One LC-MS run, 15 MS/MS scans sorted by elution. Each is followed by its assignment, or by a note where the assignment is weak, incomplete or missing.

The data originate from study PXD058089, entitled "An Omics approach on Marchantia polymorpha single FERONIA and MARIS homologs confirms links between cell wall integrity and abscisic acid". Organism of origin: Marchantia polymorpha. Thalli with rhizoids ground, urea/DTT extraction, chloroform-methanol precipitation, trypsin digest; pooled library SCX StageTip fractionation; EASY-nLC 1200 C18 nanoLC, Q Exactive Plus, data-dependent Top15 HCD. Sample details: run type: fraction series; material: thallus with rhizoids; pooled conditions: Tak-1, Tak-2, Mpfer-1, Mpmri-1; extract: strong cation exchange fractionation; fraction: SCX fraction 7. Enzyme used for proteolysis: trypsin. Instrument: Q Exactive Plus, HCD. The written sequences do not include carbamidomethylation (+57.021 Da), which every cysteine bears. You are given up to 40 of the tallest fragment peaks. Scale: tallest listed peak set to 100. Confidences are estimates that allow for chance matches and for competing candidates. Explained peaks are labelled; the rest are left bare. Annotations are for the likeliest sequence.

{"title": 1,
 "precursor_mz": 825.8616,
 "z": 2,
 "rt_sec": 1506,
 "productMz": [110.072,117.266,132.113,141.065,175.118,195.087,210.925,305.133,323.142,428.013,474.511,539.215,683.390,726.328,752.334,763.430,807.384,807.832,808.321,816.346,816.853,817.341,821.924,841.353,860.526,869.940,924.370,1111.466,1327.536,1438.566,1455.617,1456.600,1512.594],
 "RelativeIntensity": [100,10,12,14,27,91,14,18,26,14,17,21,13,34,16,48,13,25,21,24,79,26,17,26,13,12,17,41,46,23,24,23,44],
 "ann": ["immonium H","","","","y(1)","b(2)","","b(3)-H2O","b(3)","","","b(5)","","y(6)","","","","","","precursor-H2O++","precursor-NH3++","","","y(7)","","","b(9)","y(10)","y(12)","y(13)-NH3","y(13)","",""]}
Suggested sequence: HGQSEGNVDESAYTR as its M+1 isotope
Estimated confidence: 0.90
Not ruled out: n/a
Calculated monoisotopic mass: 1648.7077 Da
Intensity explained: 63%
Backbone bonds with an ion: 6 of 14
Protein's organism: Marchantia polymorpha

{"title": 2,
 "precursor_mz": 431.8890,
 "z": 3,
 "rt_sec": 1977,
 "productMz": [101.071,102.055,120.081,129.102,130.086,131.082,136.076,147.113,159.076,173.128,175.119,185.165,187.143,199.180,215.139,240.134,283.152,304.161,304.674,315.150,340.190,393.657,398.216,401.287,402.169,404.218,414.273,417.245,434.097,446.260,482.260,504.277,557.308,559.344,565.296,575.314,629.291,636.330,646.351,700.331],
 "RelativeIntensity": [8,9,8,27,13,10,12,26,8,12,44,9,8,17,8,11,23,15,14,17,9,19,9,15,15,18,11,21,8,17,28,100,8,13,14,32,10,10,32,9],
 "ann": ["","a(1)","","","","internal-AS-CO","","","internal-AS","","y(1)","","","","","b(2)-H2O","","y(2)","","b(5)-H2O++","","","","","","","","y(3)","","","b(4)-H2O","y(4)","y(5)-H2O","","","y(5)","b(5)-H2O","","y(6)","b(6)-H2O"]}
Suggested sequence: EKELM[+15.9949]AASLER as its M+1 isotope
Estimated confidence: 0.99
Not ruled out: n/a
Calculated monoisotopic mass: 1291.6442 Da
Intensity explained: 51%
Backbone bonds with an ion: 6 of 10
Protein's organism: Marchantia polymorpha

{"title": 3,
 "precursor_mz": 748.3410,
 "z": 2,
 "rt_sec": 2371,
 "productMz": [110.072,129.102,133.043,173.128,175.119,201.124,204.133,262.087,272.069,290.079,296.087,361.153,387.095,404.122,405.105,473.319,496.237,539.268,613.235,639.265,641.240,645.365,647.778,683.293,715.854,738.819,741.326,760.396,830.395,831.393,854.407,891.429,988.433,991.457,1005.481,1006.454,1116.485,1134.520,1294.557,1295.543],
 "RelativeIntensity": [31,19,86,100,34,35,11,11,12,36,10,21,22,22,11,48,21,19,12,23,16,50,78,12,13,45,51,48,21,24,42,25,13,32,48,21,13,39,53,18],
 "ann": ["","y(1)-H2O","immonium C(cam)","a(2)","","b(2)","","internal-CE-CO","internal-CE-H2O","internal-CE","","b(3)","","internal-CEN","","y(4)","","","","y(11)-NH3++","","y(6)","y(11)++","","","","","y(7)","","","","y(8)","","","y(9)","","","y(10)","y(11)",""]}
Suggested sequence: SLCENMDGDGLRK as its M+1 isotope
Estimated confidence: 0.99
Not ruled out: n/a
Calculated monoisotopic mass: 1493.6603 Da
Intensity explained: 60%
Backbone bonds with an ion: 7 of 12

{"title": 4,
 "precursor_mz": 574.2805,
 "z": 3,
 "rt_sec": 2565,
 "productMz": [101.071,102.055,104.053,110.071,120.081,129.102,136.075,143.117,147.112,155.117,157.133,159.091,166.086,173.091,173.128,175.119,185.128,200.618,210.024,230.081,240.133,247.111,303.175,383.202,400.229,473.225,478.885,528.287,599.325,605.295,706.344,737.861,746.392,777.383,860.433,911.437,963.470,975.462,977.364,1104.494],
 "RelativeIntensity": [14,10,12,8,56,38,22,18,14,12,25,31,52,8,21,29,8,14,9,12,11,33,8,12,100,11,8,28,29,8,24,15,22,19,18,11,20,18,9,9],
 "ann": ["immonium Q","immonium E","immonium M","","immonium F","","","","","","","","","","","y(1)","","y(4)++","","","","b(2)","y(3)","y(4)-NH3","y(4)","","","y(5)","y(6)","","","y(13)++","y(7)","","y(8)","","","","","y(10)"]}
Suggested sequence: VM[+15.9949]IEKEN[+0.9840]NFAQPGAR
Estimated confidence: 0.90
Not ruled out: VM[+15.9949]IEKENN[+0.9840]FAQPGAR (prob. 0.05)
The fragments leave the site open.
Calculated monoisotopic mass: 1719.8250 Da
Intensity explained: 49%
Backbone bonds with an ion: 9 of 14

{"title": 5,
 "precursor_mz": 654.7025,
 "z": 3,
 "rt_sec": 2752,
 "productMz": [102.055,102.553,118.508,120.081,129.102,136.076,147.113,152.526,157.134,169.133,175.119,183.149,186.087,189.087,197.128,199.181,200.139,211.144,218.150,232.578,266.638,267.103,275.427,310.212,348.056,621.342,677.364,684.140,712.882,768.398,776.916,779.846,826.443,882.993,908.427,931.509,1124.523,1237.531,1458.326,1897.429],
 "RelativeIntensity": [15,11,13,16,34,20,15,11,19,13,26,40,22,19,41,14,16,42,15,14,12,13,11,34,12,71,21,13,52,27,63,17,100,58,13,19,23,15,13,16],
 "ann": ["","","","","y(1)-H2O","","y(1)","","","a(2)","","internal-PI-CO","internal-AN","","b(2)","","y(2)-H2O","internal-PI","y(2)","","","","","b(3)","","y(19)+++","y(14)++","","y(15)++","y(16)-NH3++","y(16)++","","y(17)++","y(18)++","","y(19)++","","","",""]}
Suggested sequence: VPIVQANGAGRPVTASPQAK as its M+1 isotope
Estimated confidence: 0.90
Not ruled out: n/a
Calculated monoisotopic mass: 1960.0854 Da
Intensity explained: 67%
Backbone bonds with an ion: 8 of 19

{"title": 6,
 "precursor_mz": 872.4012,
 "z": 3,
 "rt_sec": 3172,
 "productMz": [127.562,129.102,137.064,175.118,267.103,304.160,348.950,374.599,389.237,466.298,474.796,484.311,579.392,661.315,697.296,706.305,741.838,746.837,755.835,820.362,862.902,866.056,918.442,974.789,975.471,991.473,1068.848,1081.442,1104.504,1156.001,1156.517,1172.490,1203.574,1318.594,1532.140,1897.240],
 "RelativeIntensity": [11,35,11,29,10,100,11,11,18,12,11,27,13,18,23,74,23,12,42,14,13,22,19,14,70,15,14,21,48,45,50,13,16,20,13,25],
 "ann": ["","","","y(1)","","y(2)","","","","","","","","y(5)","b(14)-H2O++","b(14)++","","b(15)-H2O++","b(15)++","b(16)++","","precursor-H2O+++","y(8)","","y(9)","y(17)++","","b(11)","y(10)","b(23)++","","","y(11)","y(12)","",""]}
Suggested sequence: SGGGGTTDREYSKDVEGGSLELDER as its M+1 isotope
Estimated confidence: 0.90
Not ruled out: n/a
Calculated monoisotopic mass: 2613.1790 Da
Intensity explained: 64%
Backbone bonds with an ion: 10 of 24

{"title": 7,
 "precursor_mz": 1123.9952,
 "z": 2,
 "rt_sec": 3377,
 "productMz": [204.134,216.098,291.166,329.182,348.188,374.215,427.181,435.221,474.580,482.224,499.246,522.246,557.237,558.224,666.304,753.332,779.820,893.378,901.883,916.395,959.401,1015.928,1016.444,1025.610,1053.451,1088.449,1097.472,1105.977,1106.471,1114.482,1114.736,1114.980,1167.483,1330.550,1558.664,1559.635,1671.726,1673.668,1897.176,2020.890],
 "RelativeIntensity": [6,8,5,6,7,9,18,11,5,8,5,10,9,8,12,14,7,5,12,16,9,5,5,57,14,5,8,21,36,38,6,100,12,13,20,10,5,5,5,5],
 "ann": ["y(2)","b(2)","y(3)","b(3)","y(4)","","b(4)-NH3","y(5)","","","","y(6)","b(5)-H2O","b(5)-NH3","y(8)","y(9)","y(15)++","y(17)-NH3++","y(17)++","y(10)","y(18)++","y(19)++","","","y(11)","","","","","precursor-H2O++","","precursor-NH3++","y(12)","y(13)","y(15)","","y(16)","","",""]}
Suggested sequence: QSIDMINNYNHYSGSSSGSGK as its M+1 isotope
Estimated confidence: 0.99
Not ruled out: n/a
Calculated monoisotopic mass: 2244.9706 Da
Intensity explained: 66%
Backbone bonds with an ion: 16 of 20
Protein's organism: Marchantia polymorpha

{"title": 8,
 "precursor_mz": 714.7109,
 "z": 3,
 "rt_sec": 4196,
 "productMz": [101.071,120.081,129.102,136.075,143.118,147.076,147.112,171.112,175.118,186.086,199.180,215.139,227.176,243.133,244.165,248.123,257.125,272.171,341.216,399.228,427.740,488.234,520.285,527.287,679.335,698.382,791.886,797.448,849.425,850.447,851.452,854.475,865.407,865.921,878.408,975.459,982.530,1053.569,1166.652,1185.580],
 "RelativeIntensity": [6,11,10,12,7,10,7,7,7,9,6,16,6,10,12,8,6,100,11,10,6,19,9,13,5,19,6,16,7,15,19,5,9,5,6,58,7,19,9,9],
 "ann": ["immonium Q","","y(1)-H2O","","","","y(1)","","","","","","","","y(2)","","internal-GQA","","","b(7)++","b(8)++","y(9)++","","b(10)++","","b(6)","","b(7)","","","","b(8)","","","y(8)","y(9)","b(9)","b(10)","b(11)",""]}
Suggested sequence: AREDLLVGQALPDESTTTPK as its M+1 isotope
Estimated confidence: 0.90
Not ruled out: n/a
Calculated monoisotopic mass: 2140.1012 Da
Intensity explained: 43%
Backbone bonds with an ion: 9 of 19

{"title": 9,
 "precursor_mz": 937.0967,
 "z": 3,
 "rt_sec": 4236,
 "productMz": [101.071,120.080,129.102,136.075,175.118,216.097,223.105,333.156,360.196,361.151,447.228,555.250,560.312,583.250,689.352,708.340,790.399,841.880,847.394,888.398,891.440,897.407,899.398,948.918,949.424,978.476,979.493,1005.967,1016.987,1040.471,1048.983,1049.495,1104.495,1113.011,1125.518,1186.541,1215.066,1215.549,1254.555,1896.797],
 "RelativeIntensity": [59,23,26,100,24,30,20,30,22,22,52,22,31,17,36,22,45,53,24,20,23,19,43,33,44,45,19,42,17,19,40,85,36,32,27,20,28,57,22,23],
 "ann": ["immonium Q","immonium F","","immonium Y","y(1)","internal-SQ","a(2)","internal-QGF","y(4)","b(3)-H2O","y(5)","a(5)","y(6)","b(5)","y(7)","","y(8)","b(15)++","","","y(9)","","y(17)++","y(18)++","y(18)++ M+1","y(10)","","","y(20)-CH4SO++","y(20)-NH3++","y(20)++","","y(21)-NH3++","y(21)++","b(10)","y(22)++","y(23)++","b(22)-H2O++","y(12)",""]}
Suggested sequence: YSQGFQSIVDGKNEEM[+15.9949]STTELSGGAR as its M+2 isotope
Estimated confidence: 0.98
Not ruled out: n/a
Calculated monoisotopic mass: 2806.2716 Da
Intensity explained: 79%
Backbone bonds with an ion: 17 of 25

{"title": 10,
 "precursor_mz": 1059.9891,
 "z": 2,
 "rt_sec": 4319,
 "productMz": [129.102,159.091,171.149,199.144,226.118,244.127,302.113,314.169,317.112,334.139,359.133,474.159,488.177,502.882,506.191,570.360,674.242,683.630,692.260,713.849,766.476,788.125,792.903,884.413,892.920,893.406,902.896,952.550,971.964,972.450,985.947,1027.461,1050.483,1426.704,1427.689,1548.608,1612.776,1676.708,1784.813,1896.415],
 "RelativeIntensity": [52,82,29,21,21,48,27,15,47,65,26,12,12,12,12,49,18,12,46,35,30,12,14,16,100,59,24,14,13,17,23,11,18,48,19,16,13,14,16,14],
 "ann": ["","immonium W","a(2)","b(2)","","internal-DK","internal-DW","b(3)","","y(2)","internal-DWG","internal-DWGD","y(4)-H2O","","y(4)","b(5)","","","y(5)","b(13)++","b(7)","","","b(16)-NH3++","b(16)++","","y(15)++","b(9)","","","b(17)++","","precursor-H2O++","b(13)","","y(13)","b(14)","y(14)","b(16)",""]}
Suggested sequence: VVDKKPVADETEDWGDWE as its M+1 isotope
Estimated confidence: 0.99
Not ruled out: n/a
Calculated monoisotopic mass: 2116.9589 Da
Intensity explained: 72%
Backbone bonds with an ion: 10 of 17

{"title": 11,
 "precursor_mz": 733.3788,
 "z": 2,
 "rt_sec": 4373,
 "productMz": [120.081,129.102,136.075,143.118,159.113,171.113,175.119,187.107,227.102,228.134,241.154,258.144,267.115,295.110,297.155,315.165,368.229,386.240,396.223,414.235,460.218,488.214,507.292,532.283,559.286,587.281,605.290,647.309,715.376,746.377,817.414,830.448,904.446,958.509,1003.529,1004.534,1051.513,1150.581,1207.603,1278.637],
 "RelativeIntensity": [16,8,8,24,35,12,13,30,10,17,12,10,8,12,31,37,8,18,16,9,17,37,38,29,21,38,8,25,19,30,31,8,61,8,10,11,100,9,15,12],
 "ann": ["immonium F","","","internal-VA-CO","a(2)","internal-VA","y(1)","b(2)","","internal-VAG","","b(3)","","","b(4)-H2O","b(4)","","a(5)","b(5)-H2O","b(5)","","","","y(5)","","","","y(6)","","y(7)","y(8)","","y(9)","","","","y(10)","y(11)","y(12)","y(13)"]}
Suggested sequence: SVAGVFSAVDSAQAR as its M+1 isotope
Estimated confidence: 0.99
Not ruled out: n/a
Calculated monoisotopic mass: 1463.7369 Da
Intensity explained: 68%
Backbone bonds with an ion: 10 of 14
Protein's organism: Marchantia polymorpha

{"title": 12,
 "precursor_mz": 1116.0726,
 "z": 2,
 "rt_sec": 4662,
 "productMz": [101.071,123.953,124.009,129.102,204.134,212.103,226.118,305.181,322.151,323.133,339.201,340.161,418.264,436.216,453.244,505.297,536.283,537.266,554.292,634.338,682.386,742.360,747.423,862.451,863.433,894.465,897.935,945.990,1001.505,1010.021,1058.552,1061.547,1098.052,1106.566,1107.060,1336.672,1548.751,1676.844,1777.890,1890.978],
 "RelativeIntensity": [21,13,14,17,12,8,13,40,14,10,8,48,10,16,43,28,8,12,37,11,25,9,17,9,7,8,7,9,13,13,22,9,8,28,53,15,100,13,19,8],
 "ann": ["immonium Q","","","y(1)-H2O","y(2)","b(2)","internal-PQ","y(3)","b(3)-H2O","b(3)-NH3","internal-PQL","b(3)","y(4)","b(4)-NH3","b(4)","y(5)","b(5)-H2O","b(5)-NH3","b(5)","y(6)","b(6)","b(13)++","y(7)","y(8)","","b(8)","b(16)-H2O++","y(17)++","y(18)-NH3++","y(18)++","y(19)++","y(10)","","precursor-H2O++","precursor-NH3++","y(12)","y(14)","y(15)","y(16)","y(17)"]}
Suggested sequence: NPQLTKPDFQAQDLESITGK as its M+1 isotope
Estimated confidence: 0.99
Not ruled out: n/a
Calculated monoisotopic mass: 2229.1277 Da
Intensity explained: 95%
Backbone bonds with an ion: 15 of 19

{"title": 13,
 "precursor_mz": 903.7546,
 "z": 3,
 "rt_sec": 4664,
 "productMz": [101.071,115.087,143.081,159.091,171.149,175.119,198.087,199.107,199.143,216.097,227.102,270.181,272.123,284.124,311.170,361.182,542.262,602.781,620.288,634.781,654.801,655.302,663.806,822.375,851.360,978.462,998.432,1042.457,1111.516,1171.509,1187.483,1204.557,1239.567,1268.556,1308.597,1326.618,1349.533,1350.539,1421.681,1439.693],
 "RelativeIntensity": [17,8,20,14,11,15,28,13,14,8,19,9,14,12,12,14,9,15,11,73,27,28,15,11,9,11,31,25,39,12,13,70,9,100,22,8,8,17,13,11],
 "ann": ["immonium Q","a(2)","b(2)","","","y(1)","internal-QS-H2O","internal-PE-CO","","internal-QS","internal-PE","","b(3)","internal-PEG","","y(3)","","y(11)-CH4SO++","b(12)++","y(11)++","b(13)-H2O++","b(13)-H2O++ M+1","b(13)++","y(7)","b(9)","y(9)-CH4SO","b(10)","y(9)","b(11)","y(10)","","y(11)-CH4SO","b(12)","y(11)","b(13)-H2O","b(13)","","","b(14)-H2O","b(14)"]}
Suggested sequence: AAEAANAHDFIQSLPEGYNTM[+15.9949]VGER as its M+2 isotope
Estimated confidence: 0.99
Not ruled out: n/a
Calculated monoisotopic mass: 2706.2344 Da
Intensity explained: 87%
Backbone bonds with an ion: 13 of 24
Protein's organism: Marchantia polymorpha

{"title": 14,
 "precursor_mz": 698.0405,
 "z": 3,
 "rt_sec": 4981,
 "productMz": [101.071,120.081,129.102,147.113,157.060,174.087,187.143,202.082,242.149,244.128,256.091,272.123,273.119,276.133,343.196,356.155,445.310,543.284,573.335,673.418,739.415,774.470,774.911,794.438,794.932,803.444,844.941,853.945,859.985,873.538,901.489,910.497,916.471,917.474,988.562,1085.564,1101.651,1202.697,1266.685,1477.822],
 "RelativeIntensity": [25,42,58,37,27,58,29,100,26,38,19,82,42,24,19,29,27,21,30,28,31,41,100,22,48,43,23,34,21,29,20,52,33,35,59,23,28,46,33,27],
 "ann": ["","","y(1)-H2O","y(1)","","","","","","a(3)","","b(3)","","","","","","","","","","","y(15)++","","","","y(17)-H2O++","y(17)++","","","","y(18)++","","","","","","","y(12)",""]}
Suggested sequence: DGVLGTPNAPIHMITAEGGLK as its M+1 isotope
Estimated confidence: 0.90
Not ruled out: n/a
Calculated monoisotopic mass: 2090.0830 Da
Intensity explained: 30%
Backbone bonds with an ion: 5 of 20
Protein's organism: Marchantia polymorpha

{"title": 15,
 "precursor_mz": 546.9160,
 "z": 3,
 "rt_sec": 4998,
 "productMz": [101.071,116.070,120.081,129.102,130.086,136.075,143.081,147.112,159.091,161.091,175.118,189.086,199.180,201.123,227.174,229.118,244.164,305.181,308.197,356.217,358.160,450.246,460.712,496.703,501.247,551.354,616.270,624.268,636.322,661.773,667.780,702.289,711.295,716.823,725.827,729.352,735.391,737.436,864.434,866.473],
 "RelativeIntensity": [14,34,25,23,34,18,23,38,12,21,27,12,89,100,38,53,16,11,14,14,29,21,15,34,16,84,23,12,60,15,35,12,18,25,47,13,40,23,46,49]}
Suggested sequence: none found